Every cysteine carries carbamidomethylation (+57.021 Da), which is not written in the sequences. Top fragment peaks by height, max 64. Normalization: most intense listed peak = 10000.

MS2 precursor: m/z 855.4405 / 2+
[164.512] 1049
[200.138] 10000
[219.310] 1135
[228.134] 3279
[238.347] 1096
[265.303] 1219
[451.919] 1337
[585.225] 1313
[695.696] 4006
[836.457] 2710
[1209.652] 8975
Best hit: NIDGTPYIEALVNYK
Confidence in the match: 0.60
Precursor neutral mass: 1708.866 Da
Fragment assignments:
- y7+, 836.457
- y10+, 1209.652
- b2+, 228.134
- a2+, 200.138

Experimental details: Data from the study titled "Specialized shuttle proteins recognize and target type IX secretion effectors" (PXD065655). Derived from Flavobacterium johnsoniae. Recorded for this sample: strain: CJ1827 (streptomycin-resistant derivative of ATCC 17061); material: cell lysate; medium: Casitone Yeast Extract (CYE); extract: anti-GFP co-immunoprecipitation after DSSO cross-linking. Proteolysis: trypsin. Measured on Q Exactive Plus. Note that fragments of known charge are reported as if singly charged.